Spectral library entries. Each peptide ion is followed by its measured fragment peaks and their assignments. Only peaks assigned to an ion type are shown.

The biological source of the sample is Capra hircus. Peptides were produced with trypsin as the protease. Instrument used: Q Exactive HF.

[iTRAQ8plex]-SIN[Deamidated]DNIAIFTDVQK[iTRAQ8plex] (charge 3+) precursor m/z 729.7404
101.071 13 imm(Q)
217.083 10 TD internal
231.114 8 FT-H2O internal
249.122 10 FT internal
305.210 23 intact tag
346.141 11 FTD-H2O internal
364.150 16 FTD internal
392.241 26 b1
451.314 71 y1
487.315 11 b2-H2O
505.322 39 b2
562.347 28 y2-NH3
579.376 23 y2
620.353 24 b3
678.443 10 y3
735.383 26 b4
775.454 9 y4-H2O
793.477 10 y4
831.415 8 b5-H2O
832.399 10 b5-NH3
849.422 100 b5
894.511 9 y5
962.513 15 b6
963.510 17 b6 13C
1033.547 49 b7
1041.598 10 y6
1146.625 8 b8
P(correct): 99%

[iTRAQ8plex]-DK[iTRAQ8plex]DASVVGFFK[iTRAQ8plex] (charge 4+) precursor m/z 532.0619
299.696 8 y2^2+
305.208 81 intact tag
420.235 24 b1
426.768 12 b2^2+
451.314 81 y1
484.283 84 b3^2+
519.802 36 b4^2+
554.312 94 b5-H2O^2+
563.317 100 b5^2+
598.381 41 y2
603.848 23 b6-H2O^2+
612.851 34 b6^2+
662.390 7 b7^2+
690.899 14 b8^2+
802.474 13 y4
P(correct): 99%

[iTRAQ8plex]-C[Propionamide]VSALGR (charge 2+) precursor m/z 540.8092
112.087 31 imm(R-NH3)
158.093 45 y1-NH3
175.119 100 y1
215.114 43 y2-NH3
232.141 27 y2
328.199 33 y3-NH3
345.225 20 y3
416.262 30 y4
479.255 74 b1
486.267 13 y5-NH3
503.294 70 y5
578.324 35 b2
602.363 69 y6
647.345 26 b3-H2O
665.354 36 b3
708.399 12 a4
718.381 18 b4-H2O
736.394 46 b4
P(correct): 90%